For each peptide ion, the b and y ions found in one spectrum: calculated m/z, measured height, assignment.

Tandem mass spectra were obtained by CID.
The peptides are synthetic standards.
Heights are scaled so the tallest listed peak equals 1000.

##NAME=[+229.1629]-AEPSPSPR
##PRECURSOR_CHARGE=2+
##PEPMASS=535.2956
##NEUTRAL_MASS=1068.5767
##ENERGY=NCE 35
# Mass	rel. int.	assignment
175.119	80	y1
272.172	50	y2
301.207	120	b1
320.674	10	y6^2
359.204	10	y3
385.196	10	y7^2
430.250	870	b2
456.257	90	y4
614.335	170	b4
640.341	1000	y6
711.387	10	b5
769.384	100	y7
798.419	280	b6
895.472	90	b7

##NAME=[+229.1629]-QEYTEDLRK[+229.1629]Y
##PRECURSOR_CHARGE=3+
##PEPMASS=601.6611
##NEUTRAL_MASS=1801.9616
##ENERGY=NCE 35
# Mass	rel. int.	assignment
358.229	10	b1
404.766	1000	y4^2
462.279	40	y5^2
487.271	30	b2
539.339	40	y2
650.335	20	b3
658.856	20	y8^2
723.377	20	y9^2
880.425	20	b5
995.452	300	b6

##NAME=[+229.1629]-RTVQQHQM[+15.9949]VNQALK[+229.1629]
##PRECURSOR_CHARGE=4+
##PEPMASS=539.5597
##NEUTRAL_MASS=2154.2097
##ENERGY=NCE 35
# Mass	rel. int.	assignment
245.184	30	y2^2
327.193	10	b6^3
344.731	20	y4^2
357.727	10	b4^2
369.879	50	b7^3
376.276	440	y1
386.271	20	b1
401.753	40	y5^2
418.891	230	b8^3
421.756	30	b5^2
438.578	10	y9^3
451.287	20	y6^2
451.913	260	b9^3
481.264	40	y10^3
487.319	10	b2
489.360	1000	y2
490.285	710	b6^2
523.951	350	y11^3
524.805	330	y7^2
554.315	80	b7^2
556.293	520	b12^3
556.973	790	y12^3
560.397	320	y3
586.387	20	b3
588.834	100	y8^2
590.656	10	y13^3
593.988	190	b13^3
627.832	150	b8^2
657.364	20	y9^2
677.367	260	b9^2
688.456	110	y4
721.393	50	y10^2
734.388	220	b10^2
785.422	20	y11^2
798.417	60	b11^2
802.498	50	y5
833.936	80	b12^2
834.956	30	y12^2
842.505	10	b5

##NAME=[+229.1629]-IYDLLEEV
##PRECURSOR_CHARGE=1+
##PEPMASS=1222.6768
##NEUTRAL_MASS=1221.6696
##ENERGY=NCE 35
# Mass	rel. int.	assignment
506.318	60	b2
621.345	610	b3
734.429	330	b4
847.513	520	b5
880.430	10	y7
976.555	740	b6
1105.598	1000	b7